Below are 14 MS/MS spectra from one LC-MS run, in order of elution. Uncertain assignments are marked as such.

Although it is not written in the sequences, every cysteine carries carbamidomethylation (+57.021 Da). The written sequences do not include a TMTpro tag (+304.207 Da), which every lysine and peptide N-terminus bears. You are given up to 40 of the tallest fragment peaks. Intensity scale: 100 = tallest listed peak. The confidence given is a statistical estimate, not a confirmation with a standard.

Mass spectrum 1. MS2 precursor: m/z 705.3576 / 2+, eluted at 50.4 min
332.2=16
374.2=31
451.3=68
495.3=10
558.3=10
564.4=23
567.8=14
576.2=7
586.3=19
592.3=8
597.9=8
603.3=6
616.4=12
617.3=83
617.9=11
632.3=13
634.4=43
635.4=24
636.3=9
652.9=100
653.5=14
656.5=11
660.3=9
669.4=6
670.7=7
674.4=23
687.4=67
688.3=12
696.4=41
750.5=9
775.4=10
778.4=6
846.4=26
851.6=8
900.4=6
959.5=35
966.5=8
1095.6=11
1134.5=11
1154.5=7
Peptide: SEIDGEAQVAS - toss-up
Identified fragments:
b3 +SEI 634.4
b8 1134.5
y6-18 586.3
b3-18 616.4
a5 778.4
precursor-18^2 696.4

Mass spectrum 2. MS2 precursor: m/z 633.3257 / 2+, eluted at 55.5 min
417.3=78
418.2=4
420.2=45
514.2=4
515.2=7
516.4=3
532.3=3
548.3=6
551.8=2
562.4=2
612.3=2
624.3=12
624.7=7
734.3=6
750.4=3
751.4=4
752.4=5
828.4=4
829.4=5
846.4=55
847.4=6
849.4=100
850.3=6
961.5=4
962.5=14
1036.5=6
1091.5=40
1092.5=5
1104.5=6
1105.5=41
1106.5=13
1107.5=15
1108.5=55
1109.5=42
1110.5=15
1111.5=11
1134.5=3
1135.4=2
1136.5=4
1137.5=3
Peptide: DQWDIER - near certain
Modified residues: only the fixed ones; Chemical formula: C49[13C]7H85N13[15N]2O18; Mass error: -0.3 ppm
Identified fragments:
y3 +IER 417.3
y4 +D 532.3
y6 +QW 846.4
b1 +D 420.2
b2 +Q 548.3
b3 +W 734.3
b4 +D 849.4
b5 +I 962.5
b6 +E 1091.5
y4-17 515.2
y6-18 828.4
y6-17 829.4
precursor-18^2 624.3
y3 M+1 418.2
y4-17 M+1 516.4
y6 M+1 847.4
b4 M+1 850.3
b6 M+1 1092.5

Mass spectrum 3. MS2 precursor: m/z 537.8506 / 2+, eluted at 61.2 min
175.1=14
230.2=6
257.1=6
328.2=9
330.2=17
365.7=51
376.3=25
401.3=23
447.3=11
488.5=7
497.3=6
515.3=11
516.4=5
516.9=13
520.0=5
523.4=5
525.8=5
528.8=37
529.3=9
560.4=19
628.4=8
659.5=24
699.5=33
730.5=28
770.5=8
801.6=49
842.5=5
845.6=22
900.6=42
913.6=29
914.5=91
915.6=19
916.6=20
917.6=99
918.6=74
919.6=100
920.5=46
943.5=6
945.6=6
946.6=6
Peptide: AAIVAAVR - very likely; else AALVAAVR - long shot
Mass alone cannot separate the I and L versions.
Modified residues: only the fixed ones; Chemical formula: C42[13C]7H88N12[15N]2O12; Mass error: -1.4 ppm
Identified fragments for the first candidate:
y1 +R 175.1
y5 515.3
y6 +I 628.4
y7 +A 699.5
b1 +A 376.3
b2 +A 447.3
b3 +I 560.4
b4 +V 659.5
b5 +A 730.5
b6 +A 801.6
b7 +V 900.6
y2-17 257.1
y3-17 328.2
y5-18 497.3
precursor-18^2 528.8
y5 M+1 516.4

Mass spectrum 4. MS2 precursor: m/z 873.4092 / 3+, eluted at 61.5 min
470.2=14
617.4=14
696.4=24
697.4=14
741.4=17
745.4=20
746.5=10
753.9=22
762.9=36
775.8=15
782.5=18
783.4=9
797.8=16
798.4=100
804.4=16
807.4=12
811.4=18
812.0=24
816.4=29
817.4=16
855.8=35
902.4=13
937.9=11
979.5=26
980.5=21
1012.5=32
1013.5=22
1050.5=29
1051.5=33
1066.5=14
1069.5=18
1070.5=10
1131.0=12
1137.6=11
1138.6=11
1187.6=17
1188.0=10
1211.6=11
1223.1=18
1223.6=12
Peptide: GQYETEGPADESAYAQEELAR - very likely
Modified residues: only the fixed ones; Chemical formula: C105[13C]7H169N27[15N]2O43; Mass error: -1.8 ppm
Identified fragments:
y5 617.4
y6 +Q 745.4
y7 +A 816.4
y8 +Y 979.5
y9 +A 1050.5
y10 +S 1137.6
y15^2 804.4
b4 782.5
b6 +TE 1012.5
b7 +G 1069.5
b11^2 741.4
b14^2 +SAY 902.4
b7-18 1051.5
b13-18^2 811.4
y14^2 or b12-18^2 775.8
y6 M+1 746.5
b4 M+1 783.4
y7 M+1 817.4
b6 M+1 1013.5
b7 M+1 1070.5

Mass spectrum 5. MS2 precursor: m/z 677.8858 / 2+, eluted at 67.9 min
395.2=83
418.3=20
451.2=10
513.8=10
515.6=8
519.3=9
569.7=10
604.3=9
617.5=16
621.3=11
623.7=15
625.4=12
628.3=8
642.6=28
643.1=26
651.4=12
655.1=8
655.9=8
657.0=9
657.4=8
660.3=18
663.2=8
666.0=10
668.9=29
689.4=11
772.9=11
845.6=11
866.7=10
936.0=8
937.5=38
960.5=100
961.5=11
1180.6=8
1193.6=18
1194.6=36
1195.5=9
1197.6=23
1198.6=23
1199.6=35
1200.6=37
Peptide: LTGIGVDGYR - near certain
Modified residues: only the fixed ones; Chemical formula: C54[13C]7H100N14[15N]2O18; Mass error: -0.5 ppm
Identified fragments:
y3 +GYR 395.2
y9 937.5
b1 +L 418.3
b2 +T 519.3
b4 +GI 689.4
b6 +GV 845.6
b7 +D 960.5
b9 +GY 1180.6
precursor-18^2 668.9
b7 M+1 961.5

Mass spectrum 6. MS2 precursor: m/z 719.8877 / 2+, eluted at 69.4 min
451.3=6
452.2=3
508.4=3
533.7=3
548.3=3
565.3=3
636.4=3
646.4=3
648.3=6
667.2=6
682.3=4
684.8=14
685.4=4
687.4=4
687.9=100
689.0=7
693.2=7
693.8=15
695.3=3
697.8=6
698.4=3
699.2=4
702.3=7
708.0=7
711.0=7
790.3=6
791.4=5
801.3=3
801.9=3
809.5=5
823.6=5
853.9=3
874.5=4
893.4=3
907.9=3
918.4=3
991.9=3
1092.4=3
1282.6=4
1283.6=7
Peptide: M(+15.99)LPEPFTAGR - very likely
Modified residues: oxidation on M1; Chemical formula: C58[13C]7H104N14[15N]2O18S; Mass error: -0.2 ppm
Identified fragments:
y6 648.3
y8 +PE 874.5
b2 +M(+15.99)L 565.3
precursor-18^2 711.0

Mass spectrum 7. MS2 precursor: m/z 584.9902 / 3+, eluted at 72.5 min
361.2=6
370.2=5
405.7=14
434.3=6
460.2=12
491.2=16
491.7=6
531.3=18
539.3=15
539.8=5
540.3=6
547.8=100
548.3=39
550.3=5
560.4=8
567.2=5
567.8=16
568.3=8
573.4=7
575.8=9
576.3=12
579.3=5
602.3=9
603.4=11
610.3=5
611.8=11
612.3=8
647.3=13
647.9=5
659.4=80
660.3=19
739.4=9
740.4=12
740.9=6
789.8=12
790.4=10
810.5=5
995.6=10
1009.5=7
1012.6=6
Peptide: FSTVAGNLGAADAVR - near certain
Modified residues: only the fixed ones; Chemical formula: C70[13C]7H126N20[15N]2O24; Mass error: -0.2 ppm
Identified fragments:
y4 460.2
y5 +A 531.3
y6 +A 602.3
y7 +G 659.4
b2 +FS 539.3
b4 +TV 739.4
b5 +A 810.5
b5^2 405.7
b7^2 +GN 491.2
b8^2 +L 547.8
b9^2 +G 576.3
b10^2 +A 611.8
b11^2 +A 647.3
b13^2 +DA 740.4
b14^2 +V 789.8
b9-18^2 567.2
y7 M+1 660.3

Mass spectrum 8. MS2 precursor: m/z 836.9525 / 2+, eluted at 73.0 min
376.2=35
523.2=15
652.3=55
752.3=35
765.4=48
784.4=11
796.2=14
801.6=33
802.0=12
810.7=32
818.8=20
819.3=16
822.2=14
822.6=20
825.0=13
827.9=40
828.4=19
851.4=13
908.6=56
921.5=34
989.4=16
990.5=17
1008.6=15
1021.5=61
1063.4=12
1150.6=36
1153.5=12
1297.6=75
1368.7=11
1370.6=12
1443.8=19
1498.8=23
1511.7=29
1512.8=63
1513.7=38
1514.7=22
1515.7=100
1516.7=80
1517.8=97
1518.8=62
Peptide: AFELGVSYAQQR - near certain
Modified residues: only the fixed ones; Chemical formula: C69[13C]7H118N18[15N]2O22; Mass error: -0.0 ppm
Identified fragments:
y6 752.3
y7 +V 851.4
y8 +G 908.6
y9 +L 1021.5
y10 +E 1150.6
y11 +F 1297.6
b1 +A 376.2
b2 +F 523.2
b3 +E 652.3
b4 +L 765.4
b5 +G 822.6
b6 +V 921.5
b7 +S 1008.6
b10 +YAQ 1370.6
b11 +Q 1498.8
b7-18 990.5
b8-18 1153.5
precursor-18^2 827.9

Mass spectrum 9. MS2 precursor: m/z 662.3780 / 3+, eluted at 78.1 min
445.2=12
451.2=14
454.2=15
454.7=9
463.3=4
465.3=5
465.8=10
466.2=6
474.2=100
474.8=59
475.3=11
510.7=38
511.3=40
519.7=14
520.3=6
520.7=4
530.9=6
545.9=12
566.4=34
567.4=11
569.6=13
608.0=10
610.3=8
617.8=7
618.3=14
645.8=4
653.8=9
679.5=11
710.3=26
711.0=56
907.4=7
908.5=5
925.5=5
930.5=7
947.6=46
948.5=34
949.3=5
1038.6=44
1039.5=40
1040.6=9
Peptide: AFVDSTLPGNLDK - very likely
Modified residues: only the fixed ones; Chemical formula: C77[13C]14H147N17[15N]4O27; Mass error: -0.2 ppm
Identified fragments:
y1 +K 451.2
y2 +D 566.4
y3 +L 679.5
y6 +PGN 947.6
y6^2 474.2
y7^2 +L 530.9
b6 925.5
b6^2 463.3
b7 +L 1038.6
b7^2 519.7
b10^2 +PGN 653.8
b11^2 +L 710.3
y6-17 930.5
y6-18^2 465.3
b6-18 907.4
b6-18^2 454.2
b7-18^2 510.7
y2 M+1 567.4
b6-18 M+1 908.5
y6 M+1 948.5

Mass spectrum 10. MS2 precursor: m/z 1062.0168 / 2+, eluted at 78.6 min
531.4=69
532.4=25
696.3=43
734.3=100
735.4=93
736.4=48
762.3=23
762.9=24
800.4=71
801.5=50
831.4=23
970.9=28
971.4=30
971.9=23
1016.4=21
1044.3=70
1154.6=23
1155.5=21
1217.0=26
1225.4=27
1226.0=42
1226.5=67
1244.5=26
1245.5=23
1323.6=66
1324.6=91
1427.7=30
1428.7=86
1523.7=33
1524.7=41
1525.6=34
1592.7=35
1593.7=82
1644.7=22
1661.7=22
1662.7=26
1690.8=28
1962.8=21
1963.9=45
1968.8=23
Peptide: EFDYSTFEPGDGVSIR - toss-up
Identified fragments:
y5 531.4
y8 +PGD 800.4
y13 1427.7
b3 +EFD 696.3
b8 1323.6
b11 +PGD 1592.7
y14-18^2 762.9
a4 831.4
y5 M+1 532.4

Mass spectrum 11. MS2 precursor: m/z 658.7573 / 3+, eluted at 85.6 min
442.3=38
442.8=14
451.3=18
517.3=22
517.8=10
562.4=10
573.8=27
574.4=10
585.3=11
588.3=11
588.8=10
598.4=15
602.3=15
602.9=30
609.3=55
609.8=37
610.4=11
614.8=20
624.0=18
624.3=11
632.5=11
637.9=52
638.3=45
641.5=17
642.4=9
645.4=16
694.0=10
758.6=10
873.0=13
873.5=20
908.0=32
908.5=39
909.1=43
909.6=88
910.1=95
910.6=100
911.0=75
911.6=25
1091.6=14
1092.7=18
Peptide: GLLGIAFDKK - very likely
Modified residues: only the fixed ones; Chemical formula: C74[13C]21H159N15[15N]6O22; Mass error: +0.3 ppm
Identified fragments:
y1 +K 451.3
y2^2 +K 442.3
y5^2 +AFD 609.3
y7^2 +GI 694.0
b3 +GLL 588.3
b4 +G 645.4
b5 +I 758.6
b8 +AFD 1091.6

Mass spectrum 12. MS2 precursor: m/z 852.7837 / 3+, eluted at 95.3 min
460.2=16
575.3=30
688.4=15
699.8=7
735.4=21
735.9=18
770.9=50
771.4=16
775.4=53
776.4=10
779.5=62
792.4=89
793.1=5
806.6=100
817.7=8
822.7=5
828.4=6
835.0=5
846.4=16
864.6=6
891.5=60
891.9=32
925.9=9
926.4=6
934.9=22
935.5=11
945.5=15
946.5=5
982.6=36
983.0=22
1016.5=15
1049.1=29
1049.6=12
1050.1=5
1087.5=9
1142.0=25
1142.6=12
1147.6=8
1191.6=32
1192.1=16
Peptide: HAVTDALAAEDAAAVASLDWVR - near certain
Modified residues: only the fixed ones; Chemical formula: C106[13C]7H179N29[15N]2O36; Mass error: -0.5 ppm
Identified fragments:
y3 +WVR 460.2
y4 +D 575.3
y5 +L 688.4
y6 +S 775.4
y7 +A 846.4
y8 +V 945.5
y9 +A 1016.5
y10 +A 1087.5
b11^2 699.8
b12^2 +A 735.4
b13^2 +A 770.9
b14^2 +A 806.6
b16^2 +VA 891.5
b17^2 +S 934.9
b20^2 +LDW 1142.0
b21^2 +V 1191.6
b17-18^2 925.9
b18-18^2 982.6
b19^2 or y21-18^2 1049.1
y6 M+1 776.4
y8 M+1 946.5

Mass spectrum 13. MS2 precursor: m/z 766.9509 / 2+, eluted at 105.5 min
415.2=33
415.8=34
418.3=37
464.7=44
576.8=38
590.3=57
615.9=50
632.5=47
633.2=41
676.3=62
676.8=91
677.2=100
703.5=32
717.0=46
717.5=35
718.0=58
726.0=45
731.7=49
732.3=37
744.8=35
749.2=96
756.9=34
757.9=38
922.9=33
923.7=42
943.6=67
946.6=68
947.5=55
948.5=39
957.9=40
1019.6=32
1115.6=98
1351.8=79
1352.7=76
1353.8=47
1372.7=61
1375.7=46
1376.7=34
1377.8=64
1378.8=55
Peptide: LGDVVAEVLTGR - toss-up
Identified fragments:
y9 943.6
y11 +GD 1115.6
b1 +L 418.3
b3 +GD 590.3
precursor-18^2 757.9

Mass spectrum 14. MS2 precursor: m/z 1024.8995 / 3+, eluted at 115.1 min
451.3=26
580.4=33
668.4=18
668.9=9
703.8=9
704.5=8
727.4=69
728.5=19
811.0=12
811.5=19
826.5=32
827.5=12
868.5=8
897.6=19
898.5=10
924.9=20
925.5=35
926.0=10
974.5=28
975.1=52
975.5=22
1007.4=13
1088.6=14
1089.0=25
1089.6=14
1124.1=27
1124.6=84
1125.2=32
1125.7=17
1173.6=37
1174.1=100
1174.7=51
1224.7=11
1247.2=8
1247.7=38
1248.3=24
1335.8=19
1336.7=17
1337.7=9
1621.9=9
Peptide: ITTTTDLDAVADVDIVVEAVFEK - very likely
Modified residues: only the fixed ones; Chemical formula: C125[13C]14H228N26[15N]4O46; Mass error: -0.3 ppm
Identified fragments:
y1 +K 451.3
y2 +E 580.4
y3 +F 727.4
y4 +V 826.5
y5 +A 897.6
y7 +VE 1125.7
y8 +V 1224.7
b10 1335.8
b10^2 668.4
b11^2 +A 703.8
b13^2 +DV 811.0
b14^2 +D 868.5
b15^2 +I 925.5
b16^2 +V 974.5
b18^2 +VE 1089.0
b19^2 +A 1124.1
b20^2 +V 1174.1
b21^2 +F 1247.2
y3 M+1 728.5
y4 M+1 827.5
y5 M+1 898.5
b10 M+1 1336.7

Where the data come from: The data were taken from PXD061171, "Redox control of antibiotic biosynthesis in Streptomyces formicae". Sample origin: Streptomyces formicae. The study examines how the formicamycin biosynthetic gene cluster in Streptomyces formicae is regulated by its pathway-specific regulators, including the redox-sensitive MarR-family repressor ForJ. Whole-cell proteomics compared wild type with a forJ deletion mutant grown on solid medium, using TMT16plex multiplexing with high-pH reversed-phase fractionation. Experimental condition: material: whole-cell biomass; medium: SFM agar; time: 5 days growth. Digestion: trypsin. How were the spectra acquired? On Orbitrap Eclipse, using CID. Expect fragment mass errors of up to 0.5 m/z.